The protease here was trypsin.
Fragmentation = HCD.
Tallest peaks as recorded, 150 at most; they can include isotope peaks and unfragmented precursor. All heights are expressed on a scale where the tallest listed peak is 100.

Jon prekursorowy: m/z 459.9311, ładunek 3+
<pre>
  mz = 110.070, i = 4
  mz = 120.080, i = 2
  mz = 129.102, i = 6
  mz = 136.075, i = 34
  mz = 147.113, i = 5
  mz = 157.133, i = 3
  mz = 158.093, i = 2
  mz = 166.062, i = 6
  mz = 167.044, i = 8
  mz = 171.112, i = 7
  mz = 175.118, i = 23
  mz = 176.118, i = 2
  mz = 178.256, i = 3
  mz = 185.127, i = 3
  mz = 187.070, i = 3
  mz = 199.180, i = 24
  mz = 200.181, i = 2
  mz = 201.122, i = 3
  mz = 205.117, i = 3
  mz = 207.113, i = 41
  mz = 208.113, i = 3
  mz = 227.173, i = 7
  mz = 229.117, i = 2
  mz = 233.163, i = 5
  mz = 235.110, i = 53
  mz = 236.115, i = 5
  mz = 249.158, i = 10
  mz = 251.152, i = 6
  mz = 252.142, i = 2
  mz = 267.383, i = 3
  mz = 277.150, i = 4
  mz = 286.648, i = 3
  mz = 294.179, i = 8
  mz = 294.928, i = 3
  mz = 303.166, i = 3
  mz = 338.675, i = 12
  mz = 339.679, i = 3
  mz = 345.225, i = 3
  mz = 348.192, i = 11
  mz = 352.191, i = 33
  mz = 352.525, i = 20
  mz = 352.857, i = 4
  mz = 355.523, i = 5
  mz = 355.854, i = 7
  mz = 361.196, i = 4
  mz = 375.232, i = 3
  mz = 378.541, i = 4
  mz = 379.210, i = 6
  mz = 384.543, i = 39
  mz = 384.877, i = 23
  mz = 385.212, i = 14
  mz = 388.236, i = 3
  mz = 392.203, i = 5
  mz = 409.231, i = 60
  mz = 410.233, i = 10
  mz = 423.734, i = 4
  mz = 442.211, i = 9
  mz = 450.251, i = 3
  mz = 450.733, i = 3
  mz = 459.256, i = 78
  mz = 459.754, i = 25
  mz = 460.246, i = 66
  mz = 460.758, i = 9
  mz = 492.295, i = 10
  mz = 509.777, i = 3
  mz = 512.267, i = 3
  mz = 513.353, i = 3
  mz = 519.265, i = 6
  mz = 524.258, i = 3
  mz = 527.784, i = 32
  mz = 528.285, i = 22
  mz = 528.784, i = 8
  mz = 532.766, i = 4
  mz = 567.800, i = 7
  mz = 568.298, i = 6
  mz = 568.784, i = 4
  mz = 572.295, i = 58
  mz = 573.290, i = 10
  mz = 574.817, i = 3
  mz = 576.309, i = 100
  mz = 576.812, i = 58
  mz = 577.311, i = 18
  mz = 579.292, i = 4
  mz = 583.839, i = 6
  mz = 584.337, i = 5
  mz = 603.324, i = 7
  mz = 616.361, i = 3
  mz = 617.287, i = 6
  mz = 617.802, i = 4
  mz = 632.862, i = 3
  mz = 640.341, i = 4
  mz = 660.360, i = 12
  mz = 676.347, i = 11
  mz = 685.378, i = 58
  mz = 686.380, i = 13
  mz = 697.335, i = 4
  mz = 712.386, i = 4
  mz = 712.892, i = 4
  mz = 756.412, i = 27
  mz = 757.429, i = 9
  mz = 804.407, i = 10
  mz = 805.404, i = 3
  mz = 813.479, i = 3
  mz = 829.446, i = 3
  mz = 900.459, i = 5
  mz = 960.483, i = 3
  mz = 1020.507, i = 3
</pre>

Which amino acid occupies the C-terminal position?
The residue is arginine (R).

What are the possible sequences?
1. LLPHASRPIMSR (confidence 98%)

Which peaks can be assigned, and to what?
imm H = 110.070, y1-NH3 = 158.093, y1 = 175.118, a2 = 199.180, a2 M+1 = 200.181, b2 = 227.173, y9+++ = 352.191, y9+++ M+1 = 352.525, y9+++ M+2 = 352.857, y10+++ = 384.543, y10+++ M+1 = 384.877, y10+++ M+2 = 385.212, b7++ = 388.236, y7++ = 423.734, y8-H2O++ = 450.251, y8-NH3++ = 450.733, y9-NH3++ = 519.265, y9++ = 527.784, y9++ M+1 = 528.285, y9++ M+2 = 528.784, y10-NH3++ = 567.800, y10-NH3++ M+1 = 568.298, y10++ = 576.309, y10++ M+1 = 576.812, y10++ M+2 = 577.311, y5 = 603.324, y11++ = 632.862, y7-NH3 = 829.446, y8-NH3 = 900.459
Probable co-eluting peptide: YAIYPHR, charge 2, m/z 460.24; its peaks: b2 = 235.110, b3 = 348.192, y3 = 409.231, y4 = 572.295, y5 = 685.378, y6 = 756.412